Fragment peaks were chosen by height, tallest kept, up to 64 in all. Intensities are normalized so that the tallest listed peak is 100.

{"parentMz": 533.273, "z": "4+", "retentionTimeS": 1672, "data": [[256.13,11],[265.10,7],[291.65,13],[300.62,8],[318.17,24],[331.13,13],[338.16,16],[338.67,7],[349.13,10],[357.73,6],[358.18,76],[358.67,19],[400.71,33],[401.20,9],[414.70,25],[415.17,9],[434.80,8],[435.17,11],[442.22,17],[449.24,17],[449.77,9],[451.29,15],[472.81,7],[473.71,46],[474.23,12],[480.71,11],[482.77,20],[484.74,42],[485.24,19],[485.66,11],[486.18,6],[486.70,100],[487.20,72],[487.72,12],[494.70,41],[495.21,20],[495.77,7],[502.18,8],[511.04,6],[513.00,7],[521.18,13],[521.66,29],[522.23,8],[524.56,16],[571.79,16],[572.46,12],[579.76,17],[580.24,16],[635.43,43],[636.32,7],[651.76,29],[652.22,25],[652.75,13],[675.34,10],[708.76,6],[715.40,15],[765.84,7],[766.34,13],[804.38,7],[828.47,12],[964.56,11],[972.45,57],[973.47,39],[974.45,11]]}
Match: [TMTpro]-HSADIC[Carbamidomethyl]AVPAESHIYR (prob. 99%)
Mods: a TMTpro tag on the N-terminus and carbamidomethylation on C6
Monoisotopic mass: 2129.0649 Da
From protein: Leukocyte antigen CD37 (CD37, P11049)
Position in protein: 212-227
Taxon: Homo sapiens
Neutral mass: 2129.063 Da
Annotated peaks: b2^2+ = 265.10, b3^2+ = 300.62, y2 = 338.16, b4^2+ or y9^3+ = 358.18, b5^2+ = 414.70, y11^3+ = 435.17, b1 = 442.22, y3 = 451.29, y12^3+ = 472.81, y8^2+ = 486.70, b6^2+ = 494.70, y10^2+ = 571.79, b8^2+ = 579.76, y11^2+ = 651.76, y5 = 675.34, y12^2+ = 708.76, b4 = 715.40, y13^2+ = 766.34, y6 = 804.38, b5 = 828.47, y8 = 972.45, y8 iso1 = 973.47

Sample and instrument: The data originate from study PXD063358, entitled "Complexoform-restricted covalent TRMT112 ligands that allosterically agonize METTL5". The origin of the sample is Homo sapiens. Enzyme: trypsin. Method used for fragmentation: CID. Fragment tolerance: 0.5 m/z.